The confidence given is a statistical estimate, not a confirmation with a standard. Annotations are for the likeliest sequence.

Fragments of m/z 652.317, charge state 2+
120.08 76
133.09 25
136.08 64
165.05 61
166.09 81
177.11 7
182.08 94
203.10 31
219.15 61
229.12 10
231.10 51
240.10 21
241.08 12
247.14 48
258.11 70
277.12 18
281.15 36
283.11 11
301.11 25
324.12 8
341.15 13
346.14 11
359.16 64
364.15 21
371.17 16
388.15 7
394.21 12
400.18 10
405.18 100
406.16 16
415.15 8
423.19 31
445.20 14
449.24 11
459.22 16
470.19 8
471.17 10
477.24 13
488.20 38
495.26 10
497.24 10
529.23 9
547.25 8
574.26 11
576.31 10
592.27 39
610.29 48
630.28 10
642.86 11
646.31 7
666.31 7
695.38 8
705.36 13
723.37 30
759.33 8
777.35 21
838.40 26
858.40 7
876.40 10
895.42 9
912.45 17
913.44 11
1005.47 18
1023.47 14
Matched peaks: y1 182.08, Y immonium 136.08, a2 219.15, b5 610.29, b2 247.14, y2 281.15, b6 723.37, b7 838.40, int. DGQ 301.11, int. FTD 364.15, b9-H2O 1005.47, b9 1023.47, b6-H2O 705.36, b3 394.21, int. FTD-H2O 346.14, int. DGQV 400.18, b4 495.26, b8 895.42, a6 695.38
Sequence: FVFTDIDGQVY (prob. 99%)
Mods: none
Molecular formula: C62H86N12O19
Cleavages seen: 9 of 10
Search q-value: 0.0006
Stretches of unproven order: F1-V2

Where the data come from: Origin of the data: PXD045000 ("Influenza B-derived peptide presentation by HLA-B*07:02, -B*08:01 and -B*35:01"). The sample under study is from Homo sapiens. Conditions of this sample: strain: C1R.B*35:01; material: B-lymphoblastoid cells; genotype: transfected with HLA-B*35:01; treatment: uninfected; extract: HLA class I peptides immunopurified with W6/32 antibody; fraction: pool 1. A protease was not used on the sample before the peptides were measured. These spectra were measured on Q Exactive.